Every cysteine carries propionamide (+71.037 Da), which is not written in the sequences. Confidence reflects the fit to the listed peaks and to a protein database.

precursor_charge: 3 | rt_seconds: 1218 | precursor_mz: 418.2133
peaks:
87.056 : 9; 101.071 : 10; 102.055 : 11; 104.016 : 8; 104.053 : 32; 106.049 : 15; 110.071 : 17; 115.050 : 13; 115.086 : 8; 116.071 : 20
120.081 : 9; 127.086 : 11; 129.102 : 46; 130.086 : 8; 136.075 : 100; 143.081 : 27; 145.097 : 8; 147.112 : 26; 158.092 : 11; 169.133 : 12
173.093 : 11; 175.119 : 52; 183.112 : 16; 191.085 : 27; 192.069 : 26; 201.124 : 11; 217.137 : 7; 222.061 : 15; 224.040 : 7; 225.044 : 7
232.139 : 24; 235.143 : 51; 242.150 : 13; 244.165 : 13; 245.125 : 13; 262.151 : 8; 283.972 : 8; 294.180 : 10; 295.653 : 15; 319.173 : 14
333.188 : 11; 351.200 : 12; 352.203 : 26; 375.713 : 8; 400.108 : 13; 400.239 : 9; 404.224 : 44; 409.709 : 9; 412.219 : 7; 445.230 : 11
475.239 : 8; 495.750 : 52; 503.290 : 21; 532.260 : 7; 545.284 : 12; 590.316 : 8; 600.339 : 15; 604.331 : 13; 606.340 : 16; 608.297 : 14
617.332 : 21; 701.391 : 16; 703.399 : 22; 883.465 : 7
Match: YVTAIDRDSGR [0.99]
Mods: none | Monoisotopic mass: 1251.6208 Da | Organism: Mus musculus | Precursor neutral mass: 1251.618 Da | Stretches of unproven order: I5-D6, R7-D8
Interpreted peaks:
ion	m/z
immonium Y	136.075
y(1)	175.119
y(9)^2	495.750
a(2)	235.143
y(2)	232.139
y(5)^2	295.653
y(3)	319.173
b(2)-18	245.125
y(10)^2	545.284
y(1)-17	158.092
y(8)^2	445.230
y(7)^2	409.709

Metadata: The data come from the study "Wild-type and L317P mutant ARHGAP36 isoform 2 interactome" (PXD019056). In terms of species, the sample is from Mus musculus. NIH-3T3 cells expressing LAP-tagged ARHGAP36 (24 h post-transduction) lysed; anti-GFP capture, PreScission elution, S-protein agarose purification; on-bead DTT/acrylamide reduction-alkylation and Trypsin/LysC digestion; nanoLC-MS/MS (Q Exactive HF-X or Orbitrap Fusion), Byonic search, spectral counting. The sample: strain: NIH-3T3; material: fibroblast cells; treatment: retroviral transduction of ARHGAP36-LAP; time: 24 hours after transduction; medium: DMEM with 10% calf serum; extract: LAP tandem affinity purification (anti-GFP and S-protein beads), on-bead digest. The peptides result from digestion with trypsin.